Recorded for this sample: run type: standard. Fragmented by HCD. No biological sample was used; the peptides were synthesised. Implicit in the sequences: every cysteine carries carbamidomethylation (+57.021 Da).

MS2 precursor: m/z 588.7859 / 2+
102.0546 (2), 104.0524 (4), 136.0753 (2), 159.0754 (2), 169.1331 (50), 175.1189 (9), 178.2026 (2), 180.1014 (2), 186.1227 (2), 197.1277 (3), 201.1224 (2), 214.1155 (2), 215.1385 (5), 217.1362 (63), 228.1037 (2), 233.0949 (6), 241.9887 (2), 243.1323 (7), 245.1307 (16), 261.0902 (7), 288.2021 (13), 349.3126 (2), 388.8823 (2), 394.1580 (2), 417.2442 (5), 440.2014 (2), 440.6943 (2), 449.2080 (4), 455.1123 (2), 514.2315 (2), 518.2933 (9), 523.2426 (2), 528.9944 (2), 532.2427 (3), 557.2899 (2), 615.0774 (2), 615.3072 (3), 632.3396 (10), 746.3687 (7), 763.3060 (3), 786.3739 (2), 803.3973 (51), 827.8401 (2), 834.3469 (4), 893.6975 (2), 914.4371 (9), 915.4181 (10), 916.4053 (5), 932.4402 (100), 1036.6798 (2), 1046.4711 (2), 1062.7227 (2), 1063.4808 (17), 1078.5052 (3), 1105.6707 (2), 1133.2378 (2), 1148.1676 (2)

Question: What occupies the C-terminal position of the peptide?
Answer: It is arginine (R).

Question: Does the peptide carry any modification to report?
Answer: Nope.

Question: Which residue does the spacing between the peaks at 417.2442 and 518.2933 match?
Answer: Taking the difference yields 101.0491, in agreement with threonine (T), residue mass 101.0477.

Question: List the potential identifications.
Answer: LMEGNNTEIR
Confidence: almost certain

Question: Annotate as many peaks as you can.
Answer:
m/z 932.4402: y8
m/z 217.1362: a2
m/z 803.3973: y7
m/z 1063.4808: y9
m/z 245.1307: b2
m/z 288.2021: y2
m/z 632.3396: y5
m/z 915.4181: y8-NH3
m/z 175.1189: y1
m/z 518.2933: y4
m/z 914.4371: y8-H2O
m/z 243.1323: int(EI)
m/z 261.0902: int(ME)
m/z 233.0949: int(ME-CO)
m/z 215.1385: int(EI-CO)
m/z 417.2442: y3
m/z 104.0524: imm M
m/z 615.3072: y5-NH3
m/z 532.2427: y9(2+)
m/z 102.0546: imm E
m/z 786.3739: y7-NH3
m/z 523.2426: y9-H2O(2+)

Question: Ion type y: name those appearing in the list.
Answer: y1, y2, y3, y4, y5, y7, y8 and y9.